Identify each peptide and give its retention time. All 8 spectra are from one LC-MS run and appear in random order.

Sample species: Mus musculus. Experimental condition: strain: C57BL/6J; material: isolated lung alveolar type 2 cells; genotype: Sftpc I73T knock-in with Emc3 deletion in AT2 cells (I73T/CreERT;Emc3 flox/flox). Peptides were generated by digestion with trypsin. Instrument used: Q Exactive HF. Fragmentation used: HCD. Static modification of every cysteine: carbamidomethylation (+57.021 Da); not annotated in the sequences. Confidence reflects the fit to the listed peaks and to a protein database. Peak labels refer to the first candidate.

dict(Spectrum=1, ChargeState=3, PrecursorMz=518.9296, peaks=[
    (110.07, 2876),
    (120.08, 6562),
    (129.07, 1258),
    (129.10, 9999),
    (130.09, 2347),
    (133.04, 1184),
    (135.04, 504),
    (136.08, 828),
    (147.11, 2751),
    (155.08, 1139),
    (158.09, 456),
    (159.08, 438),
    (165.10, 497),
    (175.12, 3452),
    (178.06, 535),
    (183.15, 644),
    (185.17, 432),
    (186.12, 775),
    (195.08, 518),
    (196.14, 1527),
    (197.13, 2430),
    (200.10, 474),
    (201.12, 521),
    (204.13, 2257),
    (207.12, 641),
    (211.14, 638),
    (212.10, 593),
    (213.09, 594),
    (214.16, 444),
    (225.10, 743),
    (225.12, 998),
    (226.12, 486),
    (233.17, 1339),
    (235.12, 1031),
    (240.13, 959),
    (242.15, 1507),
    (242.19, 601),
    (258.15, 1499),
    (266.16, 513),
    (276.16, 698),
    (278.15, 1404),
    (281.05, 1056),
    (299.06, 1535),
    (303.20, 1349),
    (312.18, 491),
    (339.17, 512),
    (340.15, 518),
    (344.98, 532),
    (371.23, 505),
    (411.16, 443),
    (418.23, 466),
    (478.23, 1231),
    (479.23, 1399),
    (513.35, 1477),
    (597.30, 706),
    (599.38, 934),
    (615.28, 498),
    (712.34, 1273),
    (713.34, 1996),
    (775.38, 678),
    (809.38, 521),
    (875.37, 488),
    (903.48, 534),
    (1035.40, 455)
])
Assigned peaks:
147.11: y1
204.13: y2
303.20: y3
418.23: y4
775.38: y7
903.48: y8
242.15: b2
129.10: y1-H2O
130.09: y1-NH3
186.12: y2-H2O
225.12: b2-NH3
339.17: b3-H2O
340.15: b3-NH3
214.16: a2
371.23: int KEL
411.16: int DASH
110.07: immonium H
Possible identities:
1. QLDASHKELDDVGK | 99%
RT (min): 23.1

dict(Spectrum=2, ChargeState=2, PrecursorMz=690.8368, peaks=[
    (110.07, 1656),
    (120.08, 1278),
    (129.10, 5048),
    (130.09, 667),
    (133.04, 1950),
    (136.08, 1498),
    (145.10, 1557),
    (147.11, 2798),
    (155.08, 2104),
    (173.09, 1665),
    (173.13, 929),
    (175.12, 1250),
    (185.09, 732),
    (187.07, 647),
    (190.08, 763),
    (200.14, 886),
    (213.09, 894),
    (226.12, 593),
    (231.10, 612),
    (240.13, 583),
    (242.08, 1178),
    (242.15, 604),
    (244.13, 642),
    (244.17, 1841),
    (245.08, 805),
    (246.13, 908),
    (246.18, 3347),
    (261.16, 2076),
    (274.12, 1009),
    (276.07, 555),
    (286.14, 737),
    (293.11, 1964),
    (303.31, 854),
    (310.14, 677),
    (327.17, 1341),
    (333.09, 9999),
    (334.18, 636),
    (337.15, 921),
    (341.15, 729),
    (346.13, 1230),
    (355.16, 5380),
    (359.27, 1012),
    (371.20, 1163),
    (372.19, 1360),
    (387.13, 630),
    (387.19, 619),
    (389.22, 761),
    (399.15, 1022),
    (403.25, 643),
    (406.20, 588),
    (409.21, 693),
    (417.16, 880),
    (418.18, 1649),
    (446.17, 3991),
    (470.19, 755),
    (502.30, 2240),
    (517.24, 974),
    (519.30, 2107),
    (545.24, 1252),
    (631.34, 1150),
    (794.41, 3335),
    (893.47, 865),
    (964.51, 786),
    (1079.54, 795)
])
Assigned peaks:
147.11: y1
261.16: y2
389.22: y3
502.30: y4
631.34: y5
794.41: y6
893.47: y7
964.51: y8
1079.54: y9
173.09: b2
417.16: b4
129.10: y1-H2O
130.09: y1-NH3
244.13: y2-NH3
371.20: y3-H2O
372.19: y3-NH3
155.08: b2-H2O
399.15: b4-H2O
470.19: b5-H2O
145.10: a2
286.14: int DAV
334.18: int AVY
346.13: int TED
406.20: int YEL
136.08: immonium Y
Possible identities:
1. ATEDAVYELQNK | 99%
RT (min): 46.8

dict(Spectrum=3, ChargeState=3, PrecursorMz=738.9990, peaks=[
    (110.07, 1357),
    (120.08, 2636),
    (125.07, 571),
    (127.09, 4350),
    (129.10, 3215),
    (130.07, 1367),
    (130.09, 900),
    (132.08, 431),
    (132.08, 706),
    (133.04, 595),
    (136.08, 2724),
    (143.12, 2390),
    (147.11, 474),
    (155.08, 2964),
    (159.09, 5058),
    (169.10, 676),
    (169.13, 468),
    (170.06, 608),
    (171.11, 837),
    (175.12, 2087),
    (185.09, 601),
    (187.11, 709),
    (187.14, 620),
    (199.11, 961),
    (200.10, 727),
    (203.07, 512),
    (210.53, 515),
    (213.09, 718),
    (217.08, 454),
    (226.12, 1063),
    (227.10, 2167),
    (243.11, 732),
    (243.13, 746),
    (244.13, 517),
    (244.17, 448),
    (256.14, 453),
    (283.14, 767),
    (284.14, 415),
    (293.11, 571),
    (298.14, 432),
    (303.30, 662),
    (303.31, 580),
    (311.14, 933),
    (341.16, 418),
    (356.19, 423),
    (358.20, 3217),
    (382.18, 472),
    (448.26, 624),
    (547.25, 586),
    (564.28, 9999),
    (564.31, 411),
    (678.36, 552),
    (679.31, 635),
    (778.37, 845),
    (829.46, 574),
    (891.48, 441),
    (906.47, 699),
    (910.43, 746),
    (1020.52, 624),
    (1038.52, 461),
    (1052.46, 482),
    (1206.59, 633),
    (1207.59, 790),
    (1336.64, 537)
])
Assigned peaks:
175.12: y1
564.28: y4
679.31: y5
778.37: y6
906.47: y7
1020.52: y8
1206.59: y9
155.08: b2
341.16: b3
547.25: y4-NH3
127.09: a2
185.09: int DP-CO
203.07: int SD
213.09: int DP
256.14: int PW-CO
284.14: int PW
293.11: int YE
136.08: immonium Y
159.09: immonium W
1207.59: y9 M+1
Possible identities:
1. GPWSDSSYEWNKVDPYER | 99%
RT (min): 93.0

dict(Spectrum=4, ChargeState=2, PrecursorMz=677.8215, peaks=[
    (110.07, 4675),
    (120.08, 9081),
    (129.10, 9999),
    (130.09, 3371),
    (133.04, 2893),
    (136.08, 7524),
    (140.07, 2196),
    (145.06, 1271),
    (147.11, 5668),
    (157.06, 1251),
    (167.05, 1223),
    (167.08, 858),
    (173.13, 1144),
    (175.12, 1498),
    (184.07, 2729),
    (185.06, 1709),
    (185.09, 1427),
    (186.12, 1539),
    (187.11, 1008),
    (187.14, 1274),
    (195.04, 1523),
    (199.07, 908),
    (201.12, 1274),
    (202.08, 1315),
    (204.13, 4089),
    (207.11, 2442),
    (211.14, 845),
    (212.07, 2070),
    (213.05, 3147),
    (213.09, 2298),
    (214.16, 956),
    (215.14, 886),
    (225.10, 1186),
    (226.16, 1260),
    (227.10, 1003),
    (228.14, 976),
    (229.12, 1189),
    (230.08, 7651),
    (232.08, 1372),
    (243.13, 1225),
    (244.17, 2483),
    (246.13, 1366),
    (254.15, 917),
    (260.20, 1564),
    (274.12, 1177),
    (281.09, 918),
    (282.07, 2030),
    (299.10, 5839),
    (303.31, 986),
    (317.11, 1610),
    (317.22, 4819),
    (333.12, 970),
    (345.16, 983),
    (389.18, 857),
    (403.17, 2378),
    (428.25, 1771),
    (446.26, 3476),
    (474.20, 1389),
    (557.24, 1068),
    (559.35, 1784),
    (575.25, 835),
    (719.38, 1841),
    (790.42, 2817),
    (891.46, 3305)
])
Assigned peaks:
147.11: y1
204.13: y2
317.22: y3
446.26: y4
559.35: y5
719.38: y6
790.42: y7
891.46: y8
230.08: b2
317.11: b3
129.10: y1-H2O
130.09: y1-NH3
186.12: y2-H2O
187.11: y2-NH3
428.25: y4-H2O
212.07: b2-H2O
213.05: b2-NH3
299.10: b3-H2O
202.08: a2
215.14: int IE-CO
232.08: int AC
243.13: int IE
246.13: int CI-CO
274.12: int CI
333.12: int TAC
345.16: int ACI
403.17: int CIE
474.20: int ACIE
120.08: immonium F
133.04: immonium C(cam)
Possible identities:
1. NDSFTACIELGK | 99%
RT (min): 78.1

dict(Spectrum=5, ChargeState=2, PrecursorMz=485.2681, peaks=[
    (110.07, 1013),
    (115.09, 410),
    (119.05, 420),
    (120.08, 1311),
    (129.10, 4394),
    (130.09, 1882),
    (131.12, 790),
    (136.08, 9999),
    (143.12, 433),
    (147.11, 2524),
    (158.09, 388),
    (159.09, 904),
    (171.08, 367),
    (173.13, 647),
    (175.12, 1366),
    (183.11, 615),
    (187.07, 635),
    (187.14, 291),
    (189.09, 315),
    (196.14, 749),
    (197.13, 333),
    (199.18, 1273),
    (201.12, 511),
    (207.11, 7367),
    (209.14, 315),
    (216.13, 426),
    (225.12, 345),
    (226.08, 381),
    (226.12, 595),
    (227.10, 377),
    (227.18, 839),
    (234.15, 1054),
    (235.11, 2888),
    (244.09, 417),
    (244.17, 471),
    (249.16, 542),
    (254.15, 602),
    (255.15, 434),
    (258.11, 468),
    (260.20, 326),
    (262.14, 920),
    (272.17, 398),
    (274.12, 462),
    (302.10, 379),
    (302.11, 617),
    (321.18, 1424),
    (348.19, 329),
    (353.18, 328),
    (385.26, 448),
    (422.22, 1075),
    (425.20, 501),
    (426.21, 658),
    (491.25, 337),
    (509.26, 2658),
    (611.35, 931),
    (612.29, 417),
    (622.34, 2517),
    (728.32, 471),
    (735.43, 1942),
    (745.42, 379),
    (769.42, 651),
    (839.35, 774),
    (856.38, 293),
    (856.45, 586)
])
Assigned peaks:
147.11: y1
234.15: y2
321.18: y3
422.22: y4
509.26: y5
622.34: y6
735.43: y7
235.11: b2
348.19: b3
129.10: y1-H2O
130.09: y1-NH3
216.13: y2-H2O
491.25: y5-H2O
207.11: a2
171.08: int ST-H2O
173.13: int LS-CO
183.11: int LS-H2O
189.09: int ST
199.18: int LL-CO
201.12: int LS
227.18: int LL
136.08: immonium Y
Possible identities:
1. AYLLSTSSK | 99%
RT (min): 41.7

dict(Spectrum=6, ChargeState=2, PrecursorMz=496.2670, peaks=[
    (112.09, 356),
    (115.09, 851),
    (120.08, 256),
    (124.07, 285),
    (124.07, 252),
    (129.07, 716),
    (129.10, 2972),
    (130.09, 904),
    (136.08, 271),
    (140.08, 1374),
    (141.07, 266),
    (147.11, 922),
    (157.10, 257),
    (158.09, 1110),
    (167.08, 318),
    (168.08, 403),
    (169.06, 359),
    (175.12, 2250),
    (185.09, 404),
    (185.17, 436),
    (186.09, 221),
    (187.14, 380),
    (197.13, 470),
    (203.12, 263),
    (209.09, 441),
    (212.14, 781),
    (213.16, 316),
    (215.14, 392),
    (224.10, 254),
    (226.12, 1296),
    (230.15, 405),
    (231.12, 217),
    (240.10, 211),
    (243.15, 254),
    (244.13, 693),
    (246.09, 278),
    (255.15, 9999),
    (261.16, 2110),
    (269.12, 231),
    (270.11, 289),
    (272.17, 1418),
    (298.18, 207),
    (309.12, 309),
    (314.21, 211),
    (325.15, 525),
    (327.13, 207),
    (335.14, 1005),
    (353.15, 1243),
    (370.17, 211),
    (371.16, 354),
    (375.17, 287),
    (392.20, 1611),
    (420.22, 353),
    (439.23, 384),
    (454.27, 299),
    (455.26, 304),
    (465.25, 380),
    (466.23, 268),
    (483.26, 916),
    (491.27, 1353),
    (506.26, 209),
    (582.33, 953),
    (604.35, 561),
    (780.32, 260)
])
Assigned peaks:
147.11: y1
261.16: y2
392.20: y3
491.27: y4
604.35: y5
186.09: b2
129.10: y1-H2O
130.09: y1-NH3
243.15: y2-H2O
244.13: y2-NH3
375.17: y3-NH3
168.08: b2-H2O
169.06: b2-NH3
269.12: b3-H2O
270.11: b3-NH3
370.17: b4-H2O
371.16: b4-NH3
483.26: b5-H2O
582.33: b6-H2O
158.09: a2
314.21: int TLV
Possible identities:
1. QGTTLVMNK | 99%
RT (min): 26.4

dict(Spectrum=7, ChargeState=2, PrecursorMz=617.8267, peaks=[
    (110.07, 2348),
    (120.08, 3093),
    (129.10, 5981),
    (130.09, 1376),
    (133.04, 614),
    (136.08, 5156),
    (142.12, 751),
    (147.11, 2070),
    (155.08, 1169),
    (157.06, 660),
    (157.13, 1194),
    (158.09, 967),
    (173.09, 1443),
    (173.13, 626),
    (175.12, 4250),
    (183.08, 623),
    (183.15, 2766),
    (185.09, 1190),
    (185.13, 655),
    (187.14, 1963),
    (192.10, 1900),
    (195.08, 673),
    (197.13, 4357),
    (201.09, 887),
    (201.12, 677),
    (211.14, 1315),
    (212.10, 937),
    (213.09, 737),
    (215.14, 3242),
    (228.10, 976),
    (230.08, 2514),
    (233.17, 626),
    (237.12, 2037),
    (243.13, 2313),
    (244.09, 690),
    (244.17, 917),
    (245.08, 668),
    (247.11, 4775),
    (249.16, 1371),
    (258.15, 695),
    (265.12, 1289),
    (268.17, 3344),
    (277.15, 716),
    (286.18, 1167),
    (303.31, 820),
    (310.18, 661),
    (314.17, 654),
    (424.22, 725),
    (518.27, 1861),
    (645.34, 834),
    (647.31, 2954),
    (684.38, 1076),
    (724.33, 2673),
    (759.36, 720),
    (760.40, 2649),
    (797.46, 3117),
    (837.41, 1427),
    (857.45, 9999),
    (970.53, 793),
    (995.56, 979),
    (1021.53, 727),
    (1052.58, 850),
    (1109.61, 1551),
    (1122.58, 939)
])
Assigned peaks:
175.12: y1
518.27: y4
647.31: y5
760.40: y6
857.45: y7
970.53: y8
265.12: b2
158.09: y1-NH3
247.11: b2-H2O
237.12: a2
136.08: immonium Y
Possible identities:
1. YTLPLETQNR | 99%
RT (min): 63.9

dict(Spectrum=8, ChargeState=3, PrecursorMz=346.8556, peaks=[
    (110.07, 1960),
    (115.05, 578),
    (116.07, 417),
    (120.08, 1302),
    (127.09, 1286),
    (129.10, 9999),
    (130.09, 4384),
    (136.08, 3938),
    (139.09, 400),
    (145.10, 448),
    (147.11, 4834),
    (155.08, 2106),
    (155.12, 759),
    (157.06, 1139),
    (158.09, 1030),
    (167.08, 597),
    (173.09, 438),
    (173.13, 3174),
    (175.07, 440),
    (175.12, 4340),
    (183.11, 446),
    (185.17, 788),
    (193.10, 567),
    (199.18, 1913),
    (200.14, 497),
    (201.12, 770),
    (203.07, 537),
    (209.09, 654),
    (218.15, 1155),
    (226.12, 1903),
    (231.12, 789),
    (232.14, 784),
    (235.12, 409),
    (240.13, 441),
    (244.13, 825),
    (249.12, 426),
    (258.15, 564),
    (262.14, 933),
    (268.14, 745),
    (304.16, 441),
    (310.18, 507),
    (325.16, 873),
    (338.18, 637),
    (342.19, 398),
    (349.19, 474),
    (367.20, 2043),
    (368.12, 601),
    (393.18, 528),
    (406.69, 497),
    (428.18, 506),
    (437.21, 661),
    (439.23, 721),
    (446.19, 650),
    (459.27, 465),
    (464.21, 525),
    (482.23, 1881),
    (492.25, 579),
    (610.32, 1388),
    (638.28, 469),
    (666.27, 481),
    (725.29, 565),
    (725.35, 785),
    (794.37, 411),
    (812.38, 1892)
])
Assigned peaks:
147.11: y1
310.18: y2
367.20: y3
482.23: y4
610.32: y5
725.35: y6
812.38: y7
406.69: y7^2
129.10: y1-H2O
130.09: y1-NH3
464.21: y4-H2O
794.37: y7-H2O
199.18: a2
446.19: int SDKD
136.08: immonium Y
Possible identities:
1. IISDKDGYK | 99%
RT (min): 13.0